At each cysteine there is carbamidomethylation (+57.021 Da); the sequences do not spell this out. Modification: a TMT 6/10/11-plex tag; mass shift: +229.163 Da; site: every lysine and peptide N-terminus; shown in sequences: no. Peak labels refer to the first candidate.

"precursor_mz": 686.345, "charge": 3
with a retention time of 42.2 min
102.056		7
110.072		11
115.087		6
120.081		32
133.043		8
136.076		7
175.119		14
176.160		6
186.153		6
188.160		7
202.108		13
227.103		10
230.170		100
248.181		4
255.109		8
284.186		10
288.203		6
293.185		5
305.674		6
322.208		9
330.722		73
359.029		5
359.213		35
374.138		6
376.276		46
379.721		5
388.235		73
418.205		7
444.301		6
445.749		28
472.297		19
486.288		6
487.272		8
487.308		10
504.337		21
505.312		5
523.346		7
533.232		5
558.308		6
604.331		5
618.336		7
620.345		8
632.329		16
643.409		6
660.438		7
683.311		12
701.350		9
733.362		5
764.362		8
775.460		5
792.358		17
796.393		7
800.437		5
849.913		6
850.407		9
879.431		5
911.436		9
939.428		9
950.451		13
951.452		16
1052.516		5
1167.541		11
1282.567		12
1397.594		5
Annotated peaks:
- y1+, 376.28
- y2+, 504.34
- y3+, 660.44
- y3++, 330.72
- y4+, 775.46
- y4++, 388.24
- y5++, 445.75
- y11++, 849.91
- b1+, 359.21
- b2+, 472.30
- b3+, 632.33
- b4+, 792.36
- b5+, 939.43
- b6+, 1052.52
- b7+, 1167.54
- b8+, 1282.57
- b9+, 1397.59
- y2-NH3+, 487.31
- y3-NH3+, 643.41
- y3-NH3++, 322.21
- y4-NH3++, 379.72
- a2+, 444.30
- a3+, 604.33
- a4+, 764.36
- a5+, 911.44
- imm(E), 102.06
- imm(F), 120.08
- imm(C(cam)), 133.04
- whole tag, 230.17
- y11++ isotope, 850.41
Proposed sequence: ELCCFLDDDRQK
How sure: confident, 99%
Elemental formula: C81[13C]8H143N21[15N]2O28S2
Explained intensity: 70%
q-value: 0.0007
From protein: Coiled-coil domain-containing protein 85C (Ccdc85c, E9Q6B2)
Protein positions: 90-101
Species: Mus musculus

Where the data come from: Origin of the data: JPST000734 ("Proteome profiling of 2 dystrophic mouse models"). Taxon: Mus musculus. The sample: strain: C57BL/6 background; material: tibialis anterior muscle; health: mixed: healthy and Duchenne muscular dystrophy models; multiplexed genotypes: wild type, mdx, mdx52 (3 mice each); fraction: IEF fraction 29. The peptides come from proteins digested with trypsin. The spectra come from Q Exactive, and fragmentation was by HCD.